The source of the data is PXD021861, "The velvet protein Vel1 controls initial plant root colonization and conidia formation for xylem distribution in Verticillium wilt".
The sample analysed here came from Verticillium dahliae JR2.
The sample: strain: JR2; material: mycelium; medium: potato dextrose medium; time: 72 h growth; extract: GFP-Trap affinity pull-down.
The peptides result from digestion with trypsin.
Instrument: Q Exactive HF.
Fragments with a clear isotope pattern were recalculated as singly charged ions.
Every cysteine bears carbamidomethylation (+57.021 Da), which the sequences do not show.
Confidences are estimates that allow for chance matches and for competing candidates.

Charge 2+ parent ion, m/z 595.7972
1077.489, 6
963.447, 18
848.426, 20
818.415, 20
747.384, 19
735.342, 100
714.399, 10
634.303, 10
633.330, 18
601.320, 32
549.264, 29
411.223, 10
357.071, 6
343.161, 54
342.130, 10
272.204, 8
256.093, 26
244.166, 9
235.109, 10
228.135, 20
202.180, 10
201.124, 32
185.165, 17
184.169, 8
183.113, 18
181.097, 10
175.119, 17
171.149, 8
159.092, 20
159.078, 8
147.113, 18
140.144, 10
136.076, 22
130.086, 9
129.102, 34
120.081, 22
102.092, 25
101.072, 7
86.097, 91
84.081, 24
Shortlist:
1. LNDIWSETGR: very likely, 90%
Monoisotopic mass: 1189.5728 Da; Share of listed intensity explained: 45%; Bonds covered: 6 of 9; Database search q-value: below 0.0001; Protein's organism: Verticillium dahliae; Order taken from the database: S6-G9
Fragment annotation:
1077.489, 6 <y9>
963.447, 18 <y8>
848.426, 20 <y7>
818.415, 20 <none>
747.384, 19 <none>
735.342, 100 <y6>
714.399, 10 <none>
634.303, 10 <none>
633.330, 18 <none>
601.320, 32 <none>
549.264, 29 <y5>
411.223, 10 <none>
357.071, 6 <none>
343.161, 54 <b3>
342.130, 10 <none>
272.204, 8 <none>
256.093, 26 <none>
244.166, 9 <none>
235.109, 10 <none>
228.135, 20 <b2>
202.180, 10 <none>
201.124, 32 <none>
185.165, 17 <none>
184.169, 8 <none>
183.113, 18 <none>
181.097, 10 <none>
175.119, 17 <y1>
171.149, 8 <none>
159.092, 20 <imm W>
159.078, 8 <internal TG>
147.113, 18 <none>
140.144, 10 <none>
136.076, 22 <none>
130.086, 9 <none>
129.102, 34 <none>
120.081, 22 <none>
102.092, 25 <none>
101.072, 7 <none>
86.097, 91 <imm L/I>
84.081, 24 <none>